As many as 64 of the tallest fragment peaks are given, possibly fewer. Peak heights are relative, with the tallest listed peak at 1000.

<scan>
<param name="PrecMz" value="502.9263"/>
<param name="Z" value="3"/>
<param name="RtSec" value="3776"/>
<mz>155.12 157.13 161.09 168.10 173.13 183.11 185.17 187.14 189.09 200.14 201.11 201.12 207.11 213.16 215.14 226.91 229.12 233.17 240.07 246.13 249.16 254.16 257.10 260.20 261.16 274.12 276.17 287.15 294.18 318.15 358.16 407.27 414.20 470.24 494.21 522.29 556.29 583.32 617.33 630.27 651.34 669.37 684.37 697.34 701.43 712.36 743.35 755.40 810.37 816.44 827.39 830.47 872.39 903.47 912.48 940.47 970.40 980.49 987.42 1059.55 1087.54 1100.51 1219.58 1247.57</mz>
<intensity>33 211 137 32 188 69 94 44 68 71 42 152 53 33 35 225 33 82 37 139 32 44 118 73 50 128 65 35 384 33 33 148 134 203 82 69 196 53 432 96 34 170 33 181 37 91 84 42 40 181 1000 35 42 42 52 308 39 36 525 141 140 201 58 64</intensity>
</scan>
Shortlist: {"IC[+57.0215]PRTDIEDLFK": "almost certain"}
Formula: C66H107N17O21S
Theoretical neutral mass: 1505.7548 Da
Share of listed intensity explained: 29%
Cleavages seen: 8 of 11
Fragment assignments:
ion	m/z
a2	246.13
b2	274.12
y2-H2O	276.17
y2	294.18
int. DIE	358.16
y3	407.27
int. PRTD	470.24
y4	522.29
int. PRTDI	583.32
y10^2+	617.33
y5	651.34
y11^2+	697.34
int. PRTDIE	712.36
b6	743.35
y8	980.49
b9	1100.51

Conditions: The protease here was trypsin. Run on Orbitrap Exploris 480, fragmented with HCD.